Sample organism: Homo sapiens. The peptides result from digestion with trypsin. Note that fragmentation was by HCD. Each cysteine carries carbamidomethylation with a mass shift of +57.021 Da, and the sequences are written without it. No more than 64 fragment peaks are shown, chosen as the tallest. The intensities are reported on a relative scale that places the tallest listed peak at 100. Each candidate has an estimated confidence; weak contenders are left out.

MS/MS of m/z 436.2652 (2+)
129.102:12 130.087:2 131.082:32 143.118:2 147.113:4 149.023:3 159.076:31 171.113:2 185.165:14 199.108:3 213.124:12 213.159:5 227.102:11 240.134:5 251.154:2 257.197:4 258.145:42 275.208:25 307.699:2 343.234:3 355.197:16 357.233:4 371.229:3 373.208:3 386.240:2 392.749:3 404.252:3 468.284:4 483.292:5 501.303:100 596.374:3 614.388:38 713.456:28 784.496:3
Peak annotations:
m/z 147.113: y1
m/z 275.208: y2
m/z 404.252: y3
m/z 501.303: y4
m/z 251.154: y4++
m/z 614.388: y5
m/z 307.699: y5++
m/z 713.456: y6
m/z 357.233: y6++
m/z 784.496: y7
m/z 392.749: y7++
m/z 159.076: b2
m/z 258.145: b3
m/z 371.229: b4
m/z 468.284: b5
m/z 129.102: y1-H2O
m/z 130.087: y1-NH3
m/z 257.197: y2-H2O
m/z 386.240: y3-H2O
m/z 483.292: y4-H2O
m/z 596.374: y5-H2O
m/z 240.134: b3-H2O
m/z 131.082: a2
m/z 343.234: a4
m/z 143.118: int(AV-CO)
m/z 171.113: int(AV)
m/z 185.165: int(VI-CO)
m/z 199.108: int(PE-CO)
m/z 213.159: int(VI)
m/z 227.102: int(PE)
m/z 355.197: int(PEK)
Peptide candidates:
- SAVIPEKK - 99%
Precursor error: -1.9 ppm | From protein: STAM-binding protein (STAMBP, O95630) | Position in protein: 82-89 | Precursor neutral mass: 870.516 Da | Stretches of unproven order: none